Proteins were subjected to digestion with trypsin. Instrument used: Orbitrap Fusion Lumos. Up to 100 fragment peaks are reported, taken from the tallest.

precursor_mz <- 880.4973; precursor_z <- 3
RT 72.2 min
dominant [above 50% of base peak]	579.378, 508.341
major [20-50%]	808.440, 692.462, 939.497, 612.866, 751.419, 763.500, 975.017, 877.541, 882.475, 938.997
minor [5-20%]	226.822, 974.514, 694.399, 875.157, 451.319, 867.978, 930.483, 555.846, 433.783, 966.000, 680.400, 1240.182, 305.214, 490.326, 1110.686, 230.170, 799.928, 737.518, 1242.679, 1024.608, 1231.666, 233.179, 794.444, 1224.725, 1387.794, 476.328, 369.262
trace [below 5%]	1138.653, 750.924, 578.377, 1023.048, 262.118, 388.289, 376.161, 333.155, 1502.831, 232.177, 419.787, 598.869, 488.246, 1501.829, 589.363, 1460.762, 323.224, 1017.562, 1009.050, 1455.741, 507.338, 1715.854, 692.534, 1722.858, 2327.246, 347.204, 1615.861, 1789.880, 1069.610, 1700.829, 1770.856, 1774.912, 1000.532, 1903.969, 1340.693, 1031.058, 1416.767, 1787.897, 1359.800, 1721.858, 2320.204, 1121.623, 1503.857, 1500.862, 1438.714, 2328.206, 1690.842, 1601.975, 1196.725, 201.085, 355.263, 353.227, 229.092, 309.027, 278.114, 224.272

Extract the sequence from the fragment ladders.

Precursor m/z 880.4973 at 3+ works out to 2638.470 Da neutral mass.

y-ion ladder, read starting at the C-terminus, from H2O plus a proton (19.018):
y1 451.319: +432.301 = K(+304.21)
y2 508.341: +57.022 = G
y3 579.378: +71.037 = A
y4 692.462: +113.084 = L/I
y5 763.500: +71.038 = A
y6 877.541: +114.041 = N
y7 1024.608: +147.067 = F
y8 1138.653: +114.045 = N
From the last y ion up to MH+: 1500.82 = a gap (residues unknown)

b ladder (N-terminus first), start = proton (1.007):
b1 737.518: +736.511 = K(+304.21) with the terminal +304.21
b 1110.686: +373.168 = a gap (residues unknown)
b 1224.725: +114.039 = N
b 1387.794: +163.069 = Y
b 1501.829: +114.035 = N
b 1615.861: +114.032 = N

From these steps alone: (tmtpro)-K(tmtpro)[373.168 Da]NYNNFNALAGK(tmtpro). L stands for leucine or isoleucine, which have the same mass.

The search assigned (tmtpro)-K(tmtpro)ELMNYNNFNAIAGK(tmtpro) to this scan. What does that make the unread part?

373.168 Da is ELM, whose residues add up to 373.167.
Calculated mass 2638.472 Da; observed 2638.470 Da.

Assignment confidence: secure, 99%
Fragment assignments: 229.092 is internal NN, 262.118 is internal NF, 278.114 is internal NY, 305.214 is cleaved tag, 333.155 is internal FNA, 369.262 is b1(2+), 376.161 is internal NNF, 433.783 is b2(2+), 451.319 is y1, 490.326 is b3(2+), 508.341 is y2, 555.846 is b4(2+), 579.378 is y3, 612.866 is b5(2+), 692.462 is y4, 694.399 is b6(2+), 737.518 is b1, 751.419 is b7(2+), 763.500 is y5, 799.928 is b8-NH3(2+), 808.440 is b8(2+), 877.541 is y6, 930.483 is b10-NH3(2+), 938.997 is b10(2+), 939.497 is b10(2+) isotope, 966.000 is b11-NH3(2+), 974.514 is b11(2+), 975.017 is b11(2+) isotope, 1024.608 is y7, 1031.058 is b12(2+), 1110.686 is b4, 1121.623 is y8-NH3, 1138.653 is y8, 1196.725 is a5, 1224.725 is b5, 1359.800 is a6, 1387.794 is b6, 1501.829 is b7, 1502.831 is b7 isotope, 1615.861 is b8